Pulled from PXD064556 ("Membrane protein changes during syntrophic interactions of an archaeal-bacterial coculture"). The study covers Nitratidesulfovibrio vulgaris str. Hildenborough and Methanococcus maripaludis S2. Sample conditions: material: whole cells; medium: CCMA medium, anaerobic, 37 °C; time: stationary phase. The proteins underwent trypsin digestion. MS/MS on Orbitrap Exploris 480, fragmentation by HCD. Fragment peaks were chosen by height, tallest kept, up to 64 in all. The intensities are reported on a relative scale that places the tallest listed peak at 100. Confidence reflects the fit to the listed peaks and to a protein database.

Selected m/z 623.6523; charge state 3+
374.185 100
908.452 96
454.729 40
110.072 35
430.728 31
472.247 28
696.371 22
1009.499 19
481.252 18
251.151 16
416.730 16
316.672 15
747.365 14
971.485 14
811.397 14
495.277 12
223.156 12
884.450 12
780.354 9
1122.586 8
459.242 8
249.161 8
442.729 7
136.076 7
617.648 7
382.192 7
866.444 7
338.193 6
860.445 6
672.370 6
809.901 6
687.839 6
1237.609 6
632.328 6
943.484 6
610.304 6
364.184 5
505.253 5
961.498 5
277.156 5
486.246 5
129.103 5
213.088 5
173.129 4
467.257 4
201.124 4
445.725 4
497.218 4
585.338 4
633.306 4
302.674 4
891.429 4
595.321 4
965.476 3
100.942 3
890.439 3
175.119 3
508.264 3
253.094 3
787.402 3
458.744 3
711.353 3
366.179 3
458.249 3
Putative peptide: HLMLHDLTPDTYREK (prob. 99%)
Mods: none | Elemental formula: C82H129N23O25S | Calculated monoisotopic mass: 1867.9251 Da | Precursor error: +5.3 ppm | Cleavages seen: 11 of 14 | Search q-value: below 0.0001 | Order taken from the database: Y12-K15
Peaks accounted for: y4 595.321 | y5 696.371 | y6 811.397 | y7 908.452 | y7(2+) 454.729 | y8 1009.499 | y8(2+) 505.253 | y9 1122.586 | y10 1237.609 | y11(2+) 687.839 | y13(2+) 809.901 | y14(2+) 866.444 | b2 251.151 | b3 382.192 | b4 495.277 | b5(2+) 316.672 | b6 747.365 | b6(2+) 374.185 | b7 860.445 | b7(2+) 430.728 | b8 961.498 | b8(2+) 481.252 | y1-H2O 129.103 | y7-H2O 890.439 | y7-NH3 891.429 | y7-H2O(2+) 445.725 | y10-H2O(2+) 610.304 | b3-H2O 364.184 | b8-H2O 943.484 | b8-H2O(2+) 472.247 | a2 223.156 | p-H2O(3+) 617.648 | int(PD) 213.088 | int(HD) 253.094 | int(LHD) 366.179 | int(MLHD) 497.218 | int(PDTYR) 633.306 | imm. H 110.072 | imm. Y 136.076
Likely also present: IYSPDSPELAR/2 at m/z 624.32, with y1 175.119 | b2 277.156 | y5 585.338 | y6 672.370 | y7 787.402 | y8 884.450 | y9 971.485